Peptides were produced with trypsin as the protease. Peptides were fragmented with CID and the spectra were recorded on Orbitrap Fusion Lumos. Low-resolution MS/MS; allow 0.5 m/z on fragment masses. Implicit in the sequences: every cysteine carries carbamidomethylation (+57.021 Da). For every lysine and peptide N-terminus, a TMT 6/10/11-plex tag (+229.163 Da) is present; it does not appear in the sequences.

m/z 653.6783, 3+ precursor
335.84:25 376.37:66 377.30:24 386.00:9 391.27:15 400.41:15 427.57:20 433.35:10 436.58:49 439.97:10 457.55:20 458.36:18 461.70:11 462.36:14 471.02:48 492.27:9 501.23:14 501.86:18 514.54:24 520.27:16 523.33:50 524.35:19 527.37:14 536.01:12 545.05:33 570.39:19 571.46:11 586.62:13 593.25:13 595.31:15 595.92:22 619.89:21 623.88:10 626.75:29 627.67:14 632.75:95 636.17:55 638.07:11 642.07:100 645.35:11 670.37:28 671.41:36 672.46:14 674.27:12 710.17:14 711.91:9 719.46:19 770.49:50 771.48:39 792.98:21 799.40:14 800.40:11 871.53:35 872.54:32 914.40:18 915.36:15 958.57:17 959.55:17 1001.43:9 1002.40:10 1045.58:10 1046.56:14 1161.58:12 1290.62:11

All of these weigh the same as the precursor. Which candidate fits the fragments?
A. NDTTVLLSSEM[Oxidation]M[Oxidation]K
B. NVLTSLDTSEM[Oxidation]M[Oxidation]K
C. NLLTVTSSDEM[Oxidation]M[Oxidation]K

Selected: C, NLLTVTSSDEM[Oxidation]M[Oxidation]K. Matches among the b and y ions: 6 for A, 6 for B and 18 for C.

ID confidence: confident, 99%
Ions assigned:
| m/z | ion |
|---|---|
| 376.37 | y(1) |
| 523.33 | y(2) |
| 670.37 | y(3) |
| 335.84 | y(3) 2+ |
| 799.40 | y(4) |
| 400.41 | y(4) 2+ |
| 914.40 | y(5) |
| 1001.43 | y(6) |
| 501.23 | y(6) 2+ |
| 545.05 | y(7) 2+ |
| 595.31 | y(8) 2+ |
| 570.39 | b(3) |
| 671.41 | b(4) |
| 770.49 | b(5) |
| 871.53 | b(6) |
| 436.58 | b(6) 2+ |
| 958.57 | b(7) |
| 1045.58 | b(8) |
| 471.02 | b(7)-H2O 2+ |
| 514.54 | b(8)-H2O 2+ |
| 377.30 | y(1) 13C |
| 524.35 | y(2) 13C |
| 672.46 | b(4) 13C |